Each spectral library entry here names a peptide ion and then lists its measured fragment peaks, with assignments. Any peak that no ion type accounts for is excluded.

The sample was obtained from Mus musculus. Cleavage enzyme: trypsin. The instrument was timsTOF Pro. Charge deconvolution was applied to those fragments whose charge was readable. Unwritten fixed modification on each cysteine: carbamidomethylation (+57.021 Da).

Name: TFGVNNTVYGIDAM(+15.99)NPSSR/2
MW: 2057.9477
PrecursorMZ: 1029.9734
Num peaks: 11
446.234 3 y4
519.249 1 b5
560.279 2 y5
716.334 2 b7-H2O
734.342 3 b7
778.346 3 y7
816.391 1 b8-NH3
893.375 6 y8
1063.483 2 y10
1226.540 3 y11
2058.947 100 p
Confidence in the match: fairly high, 90%

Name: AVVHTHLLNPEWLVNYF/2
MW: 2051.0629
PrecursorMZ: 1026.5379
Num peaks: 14
329.148 3 y2
443.191 2 y3
655.346 3 y5
871.517 4 b8
985.556 7 b9
1211.645 5 b11
1397.732 15 b12
1482.815 3 a13
1510.812 10 b13
1609.878 10 b14
1723.926 12 b15
1886.989 10 b16
1981.036 2 y16
2052.067 100 p
Confidence in the match: high, 99%

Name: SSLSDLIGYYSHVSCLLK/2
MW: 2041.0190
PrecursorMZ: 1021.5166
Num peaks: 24
270.145 1 b3-H2O
472.202 4 b5-H2O
490.211 5 b5
575.301 6 a6
585.287 4 b6-H2O
603.298 7 b6
620.343 4 y5
688.384 1 a7
698.373 1 b7-H2O
716.379 5 b7
773.401 2 b8
856.467 1 y7
877.940 3 y15(2+)
943.504 2 y8
1106.563 6 y9
1269.628 1 y10
1326.648 6 y11
1439.741 2 y12
1440.738 2 y12 isotope
1552.813 4 y13
1667.857 2 y14
1867.956 2 y16
1954.978 3 y17
2042.022 100 p
Confidence in the match: high, 99%